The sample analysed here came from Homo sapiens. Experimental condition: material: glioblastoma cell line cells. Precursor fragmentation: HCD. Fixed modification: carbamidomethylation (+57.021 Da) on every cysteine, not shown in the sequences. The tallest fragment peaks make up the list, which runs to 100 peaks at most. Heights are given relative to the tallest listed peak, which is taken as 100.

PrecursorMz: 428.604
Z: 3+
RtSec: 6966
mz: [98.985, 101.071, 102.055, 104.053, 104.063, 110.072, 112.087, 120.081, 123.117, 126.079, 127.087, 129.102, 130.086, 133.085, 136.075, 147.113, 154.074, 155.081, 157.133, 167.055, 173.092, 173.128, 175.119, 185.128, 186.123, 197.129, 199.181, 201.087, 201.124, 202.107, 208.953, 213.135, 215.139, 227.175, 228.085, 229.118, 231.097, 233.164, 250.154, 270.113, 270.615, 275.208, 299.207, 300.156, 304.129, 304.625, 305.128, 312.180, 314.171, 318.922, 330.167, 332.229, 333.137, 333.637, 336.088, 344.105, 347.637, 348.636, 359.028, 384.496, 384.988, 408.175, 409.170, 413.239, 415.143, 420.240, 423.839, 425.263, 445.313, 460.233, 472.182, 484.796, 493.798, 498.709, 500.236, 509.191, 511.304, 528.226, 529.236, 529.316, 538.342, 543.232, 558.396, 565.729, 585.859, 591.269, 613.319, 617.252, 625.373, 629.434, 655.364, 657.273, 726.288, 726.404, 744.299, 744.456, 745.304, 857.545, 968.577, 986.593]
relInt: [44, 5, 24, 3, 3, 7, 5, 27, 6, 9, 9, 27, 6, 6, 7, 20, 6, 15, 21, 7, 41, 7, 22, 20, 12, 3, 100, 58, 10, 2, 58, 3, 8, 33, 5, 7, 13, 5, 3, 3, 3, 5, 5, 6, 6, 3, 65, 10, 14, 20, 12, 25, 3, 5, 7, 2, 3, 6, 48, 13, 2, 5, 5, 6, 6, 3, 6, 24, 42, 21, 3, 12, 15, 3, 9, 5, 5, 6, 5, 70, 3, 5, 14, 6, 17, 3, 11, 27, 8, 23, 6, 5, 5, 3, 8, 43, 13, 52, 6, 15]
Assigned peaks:
* 147.113 = y1
* 275.208 = y2
* 332.229 = y3
* 445.313 = y4
* 558.396 = y5
* 629.434 = y6
* 744.456 = y7
* 857.545 = y8
* 986.593 = y9
* 493.798 = y9²⁺
* 529.316 = y10²⁺
* 585.859 = y11²⁺
* 227.175 = b2
* 655.364 = b6
* 726.404 = b7
* 129.102 = y1-H2O
* 130.086 = y1-NH3
* 968.577 = y9-H2O
* 484.796 = y9-H2O²⁺
* 199.181 = a2
* 299.207 = internal IGK
* 300.156 = internal LDA
* 314.171 = internal LAE
* 413.239 = internal LDAI
* 102.055 = E immonium
Likeliest peptide: LLAELDAIIGKK, probability 99%
Modifications: none | Chemical formula: C59H106N14O17 | Share of listed intensity explained: 41% | Cleavages seen: 11 of 11 | Species: Homo sapiens | Observed mass: 1282.790 Da | Residues the ladder does not order: none